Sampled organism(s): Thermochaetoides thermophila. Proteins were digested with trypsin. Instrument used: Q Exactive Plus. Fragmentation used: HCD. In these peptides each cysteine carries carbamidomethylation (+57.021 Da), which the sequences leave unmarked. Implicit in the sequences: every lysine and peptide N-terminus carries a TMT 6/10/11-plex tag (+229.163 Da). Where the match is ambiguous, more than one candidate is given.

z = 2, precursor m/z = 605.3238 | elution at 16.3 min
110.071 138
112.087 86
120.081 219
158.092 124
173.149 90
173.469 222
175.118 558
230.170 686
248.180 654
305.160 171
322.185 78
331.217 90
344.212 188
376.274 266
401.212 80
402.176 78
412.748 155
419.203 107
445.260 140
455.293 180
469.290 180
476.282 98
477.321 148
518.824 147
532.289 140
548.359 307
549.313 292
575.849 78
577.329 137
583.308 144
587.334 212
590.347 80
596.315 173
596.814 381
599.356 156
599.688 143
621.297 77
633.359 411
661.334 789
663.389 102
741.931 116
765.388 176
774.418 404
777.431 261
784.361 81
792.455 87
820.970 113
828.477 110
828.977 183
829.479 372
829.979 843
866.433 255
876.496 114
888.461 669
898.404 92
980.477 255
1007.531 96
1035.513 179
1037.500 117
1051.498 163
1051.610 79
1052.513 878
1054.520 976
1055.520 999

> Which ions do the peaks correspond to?
175.118 = y1; 322.185 = y2; 549.313 = y4; 765.388 = y6; 866.433 = y7; 344.212 = b1; 445.260 = b2; 532.289 = b3; 661.334 = b4; 774.418 = b5; 888.461 = b6; 158.092 = y1-NH3; 305.160 = y2-NH3; 419.203 = y3-NH3; 596.315 = parent-H2O++; 596.814 = parent-NH3++; 112.087 = Imm-R-NH3; 120.081 = Imm-F; 230.170 = intact tag

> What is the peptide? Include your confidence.
NTSELNFR
Confidence: confident, 99%
Alternative assignments: nothing close

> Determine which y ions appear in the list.
y1, y2, y4, y6 and y7.

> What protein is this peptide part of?
Mitochondrial exoribonuclease II-like protein (CTHT_0059740, G0SEU5, Chaetomium thermophilum), residues 165 to 172.

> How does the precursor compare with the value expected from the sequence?
Calculation gives m/z 605.3249, hence an error of -1.8 ppm.

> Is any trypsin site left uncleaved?
The peptide contains none.